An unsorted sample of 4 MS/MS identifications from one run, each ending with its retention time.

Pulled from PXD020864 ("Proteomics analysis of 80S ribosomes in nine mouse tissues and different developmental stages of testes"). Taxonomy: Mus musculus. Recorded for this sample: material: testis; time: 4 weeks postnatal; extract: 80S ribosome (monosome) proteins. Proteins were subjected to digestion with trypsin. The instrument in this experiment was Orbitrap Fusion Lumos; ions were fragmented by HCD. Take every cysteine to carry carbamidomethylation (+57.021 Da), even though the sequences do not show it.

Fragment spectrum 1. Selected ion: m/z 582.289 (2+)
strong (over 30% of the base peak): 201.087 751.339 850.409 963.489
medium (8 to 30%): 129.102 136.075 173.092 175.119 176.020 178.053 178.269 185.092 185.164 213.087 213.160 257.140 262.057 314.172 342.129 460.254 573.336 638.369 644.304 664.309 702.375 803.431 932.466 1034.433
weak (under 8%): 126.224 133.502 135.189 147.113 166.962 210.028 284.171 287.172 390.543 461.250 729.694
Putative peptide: AEIVSCEVTR
Assignment confidence: confident, 99%
Interpreted peaks:
173.092	a2
175.119	y1
185.164	internal IV-CO
201.087	b2
213.160	internal IV
314.172	b3
664.309	y5
751.339	y6
850.409	y7
963.489	y8
Probably co-isolated: ETETELAVDR, 2+, precursor 581.78. Ions: y4 460.254, y5 573.336, y6 702.375, y7 803.431, y8 932.466
tR = 27.8 min

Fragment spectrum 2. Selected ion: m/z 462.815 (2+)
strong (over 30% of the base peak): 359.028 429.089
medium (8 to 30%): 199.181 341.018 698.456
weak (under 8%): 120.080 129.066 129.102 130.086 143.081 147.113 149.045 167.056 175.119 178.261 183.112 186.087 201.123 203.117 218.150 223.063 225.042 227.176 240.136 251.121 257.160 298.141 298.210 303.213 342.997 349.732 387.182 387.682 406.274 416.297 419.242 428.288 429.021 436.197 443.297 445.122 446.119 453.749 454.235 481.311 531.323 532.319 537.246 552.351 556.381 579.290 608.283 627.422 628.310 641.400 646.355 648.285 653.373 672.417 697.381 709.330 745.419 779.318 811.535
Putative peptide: LLAAKPLAK
Assignment confidence: confident, 99%
Interpreted peaks:
129.102	y1-H2O
130.086	y1-NH3
147.113	y1
199.181	a2
201.123	y2-NH3
218.150	y2
227.176	b2
298.210	b3
349.732	y7^2+
406.274	y8^2+
428.288	y4
556.381	y5
627.422	y6
698.456	y7
811.535	y8
Probably co-isolated: KGTEVQVDDIKR, 3+, precursor 463.26. Ions: y1 175.119, y2 303.213, y3 416.297, y4 531.323, y5 646.355, y6 745.419
tR = 15.1 min

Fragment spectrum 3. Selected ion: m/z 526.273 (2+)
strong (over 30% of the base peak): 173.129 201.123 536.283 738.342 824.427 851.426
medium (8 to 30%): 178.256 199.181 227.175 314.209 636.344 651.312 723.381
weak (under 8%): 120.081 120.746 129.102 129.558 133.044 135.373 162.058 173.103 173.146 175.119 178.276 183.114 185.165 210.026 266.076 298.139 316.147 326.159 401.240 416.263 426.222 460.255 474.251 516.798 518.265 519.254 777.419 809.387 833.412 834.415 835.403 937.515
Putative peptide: SLLSDPTYR
Assignment confidence: confident, 99%
Interpreted peaks:
173.129	a2
175.119	y1
183.114	b2-H2O
201.123	b2
314.209	b3
326.159	y5^2+
401.240	b4
519.254	y4-NH3
536.283	y4
651.312	y5
738.342	y6
833.412	y7-H2O
834.415	y7-H2O iso1
851.426	y7
Probably co-isolated: LLTSGYLQR, 2+, precursor 525.80. Ions: b2 227.175, y3 416.263, y5 636.344, y6 723.381, y7 824.427, y8 937.515
tR = 43.6 min

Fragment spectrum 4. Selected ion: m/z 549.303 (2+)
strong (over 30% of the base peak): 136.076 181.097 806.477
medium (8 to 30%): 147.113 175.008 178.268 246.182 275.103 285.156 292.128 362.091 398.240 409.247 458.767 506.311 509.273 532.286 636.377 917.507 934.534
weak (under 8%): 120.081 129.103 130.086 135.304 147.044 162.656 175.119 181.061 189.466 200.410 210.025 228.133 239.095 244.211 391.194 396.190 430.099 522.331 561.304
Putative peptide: YQGINLYVK
Assignment confidence: confident, 99%
Interpreted peaks:
129.103	y1-H2O
130.086	y1-NH3
136.076	Y immonium
147.113	y1
228.133	internal IN
246.182	y2
275.103	b2-NH3
285.156	internal GIN
292.128	b2
398.240	internal GINL
409.247	y3
522.331	y4
636.377	y5
806.477	y7
917.507	y8-NH3
934.534	y8
tR = 52.0 min